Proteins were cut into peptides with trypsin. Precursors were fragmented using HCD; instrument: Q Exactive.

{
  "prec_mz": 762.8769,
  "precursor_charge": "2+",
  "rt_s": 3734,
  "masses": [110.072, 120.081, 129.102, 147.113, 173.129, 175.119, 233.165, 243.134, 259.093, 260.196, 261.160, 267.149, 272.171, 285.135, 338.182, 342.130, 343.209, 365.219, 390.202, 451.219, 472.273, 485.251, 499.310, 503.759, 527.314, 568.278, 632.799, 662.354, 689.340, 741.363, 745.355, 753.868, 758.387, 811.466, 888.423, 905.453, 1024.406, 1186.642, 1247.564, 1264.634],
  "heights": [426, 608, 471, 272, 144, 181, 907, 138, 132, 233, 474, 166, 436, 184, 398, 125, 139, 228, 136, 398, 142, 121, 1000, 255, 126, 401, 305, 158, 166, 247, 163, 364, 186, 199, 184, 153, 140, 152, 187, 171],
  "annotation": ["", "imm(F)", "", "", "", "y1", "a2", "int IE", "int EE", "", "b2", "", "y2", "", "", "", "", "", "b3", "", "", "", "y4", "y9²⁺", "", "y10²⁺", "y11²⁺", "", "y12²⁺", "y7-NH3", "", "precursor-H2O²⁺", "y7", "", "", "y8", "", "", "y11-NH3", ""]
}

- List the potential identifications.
  FIEETFGSDARPR (confident)

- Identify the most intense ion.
  m/z 499.310, ion y4, the last 4 residues (ARPR), charge 1+.

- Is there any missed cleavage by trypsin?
  None present.